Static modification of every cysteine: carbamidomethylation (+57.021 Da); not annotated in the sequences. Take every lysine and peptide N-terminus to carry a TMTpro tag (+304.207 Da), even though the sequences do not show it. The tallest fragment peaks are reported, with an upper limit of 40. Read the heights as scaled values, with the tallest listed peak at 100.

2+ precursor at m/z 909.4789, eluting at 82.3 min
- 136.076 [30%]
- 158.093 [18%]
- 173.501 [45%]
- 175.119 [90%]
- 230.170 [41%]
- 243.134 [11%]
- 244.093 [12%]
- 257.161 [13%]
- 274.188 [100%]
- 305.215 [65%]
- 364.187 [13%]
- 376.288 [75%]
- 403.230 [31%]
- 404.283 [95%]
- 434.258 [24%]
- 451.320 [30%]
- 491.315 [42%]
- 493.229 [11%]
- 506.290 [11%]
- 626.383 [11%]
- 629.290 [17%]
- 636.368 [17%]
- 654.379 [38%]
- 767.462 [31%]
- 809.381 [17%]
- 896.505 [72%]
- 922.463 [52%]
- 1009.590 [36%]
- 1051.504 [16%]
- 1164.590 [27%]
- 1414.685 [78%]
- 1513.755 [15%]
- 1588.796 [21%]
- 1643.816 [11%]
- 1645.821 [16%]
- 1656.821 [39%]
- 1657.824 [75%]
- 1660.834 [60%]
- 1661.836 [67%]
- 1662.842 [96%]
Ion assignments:
* 175.12 = y1 +R
* 274.19 = y2 +V
* 403.23 = y3 +E
* 809.38 = y6 +YNE
* 922.46 = y7 +I
* 1051.50 = y8 +E
* 1164.59 = y9 +L
* 1414.69 = y11 +SY
* 404.28 = b1 +V
* 491.32 = b2 +S
* 654.38 = b3 +Y
* 767.46 = b4 +L
* 896.51 = b5 +E
* 1009.59 = b6 +I
* 158.09 = y1-17
* 257.16 = y2-17
* 629.29 = y5-17
* 636.37 = b3-18
* 376.29 = a1
* 626.38 = a3
* 243.13 = int LE
* 244.09 = int NE
* 364.19 = int SYL
* 493.23 = int SYLE
* 136.08 = immonium Y
* 305.22 = cleaved tag
Proposed peptide: VSYLEIYNEEVR, 99%
PTMs: only the fixed ones | Molecular formula: C76[13C]7H129N17[15N]2O26 | Intensity explained: 65% | Cleavages seen: 9 of 11 | Order not shown by the fragments: Y7-E9

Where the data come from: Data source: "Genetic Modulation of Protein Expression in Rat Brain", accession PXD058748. Sample from Rattus norvegicus. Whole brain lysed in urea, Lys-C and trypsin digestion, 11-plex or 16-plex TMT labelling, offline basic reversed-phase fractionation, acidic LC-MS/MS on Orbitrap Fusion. Sample details: material: whole brain. Peptides were generated by digestion with trypsin. Run on Orbitrap Fusion, fragmented with HCD.